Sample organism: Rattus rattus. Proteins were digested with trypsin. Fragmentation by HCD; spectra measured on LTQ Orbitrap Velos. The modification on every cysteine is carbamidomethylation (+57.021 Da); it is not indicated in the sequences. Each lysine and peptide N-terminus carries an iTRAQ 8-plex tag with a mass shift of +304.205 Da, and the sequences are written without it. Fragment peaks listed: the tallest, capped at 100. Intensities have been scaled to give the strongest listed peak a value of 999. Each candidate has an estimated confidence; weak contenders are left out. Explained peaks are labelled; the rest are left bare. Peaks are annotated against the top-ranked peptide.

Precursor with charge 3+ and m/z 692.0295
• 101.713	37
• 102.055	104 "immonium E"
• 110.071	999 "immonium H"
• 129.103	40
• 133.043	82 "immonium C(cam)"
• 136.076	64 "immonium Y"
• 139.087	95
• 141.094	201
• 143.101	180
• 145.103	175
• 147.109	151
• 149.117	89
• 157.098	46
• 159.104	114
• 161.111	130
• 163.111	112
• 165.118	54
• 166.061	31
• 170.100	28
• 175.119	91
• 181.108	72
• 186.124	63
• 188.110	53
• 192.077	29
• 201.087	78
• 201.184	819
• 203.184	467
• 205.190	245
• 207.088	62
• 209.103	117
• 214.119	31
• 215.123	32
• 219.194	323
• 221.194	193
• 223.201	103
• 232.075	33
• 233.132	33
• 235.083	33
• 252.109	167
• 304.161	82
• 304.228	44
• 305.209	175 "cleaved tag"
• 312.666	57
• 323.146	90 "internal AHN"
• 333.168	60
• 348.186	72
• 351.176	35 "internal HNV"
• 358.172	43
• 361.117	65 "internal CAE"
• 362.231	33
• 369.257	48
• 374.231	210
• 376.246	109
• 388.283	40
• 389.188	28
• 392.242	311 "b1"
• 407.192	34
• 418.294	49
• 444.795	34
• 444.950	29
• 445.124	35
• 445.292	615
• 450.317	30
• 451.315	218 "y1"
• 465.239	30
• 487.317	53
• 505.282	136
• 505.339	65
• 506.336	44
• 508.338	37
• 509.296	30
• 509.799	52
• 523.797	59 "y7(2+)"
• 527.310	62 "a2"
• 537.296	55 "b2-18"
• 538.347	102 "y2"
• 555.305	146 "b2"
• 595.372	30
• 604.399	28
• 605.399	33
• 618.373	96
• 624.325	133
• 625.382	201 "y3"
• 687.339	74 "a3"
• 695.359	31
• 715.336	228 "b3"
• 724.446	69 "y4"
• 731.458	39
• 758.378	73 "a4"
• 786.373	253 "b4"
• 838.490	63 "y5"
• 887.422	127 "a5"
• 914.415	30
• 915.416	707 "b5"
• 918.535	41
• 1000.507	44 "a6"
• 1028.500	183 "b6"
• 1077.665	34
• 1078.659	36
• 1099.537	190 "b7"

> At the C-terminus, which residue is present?
That is lysine (K).

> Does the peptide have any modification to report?
Nope.

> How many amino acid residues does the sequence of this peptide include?
Residue count: 13.

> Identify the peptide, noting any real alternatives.
#1 SYCAEIAHNVSSK (99%)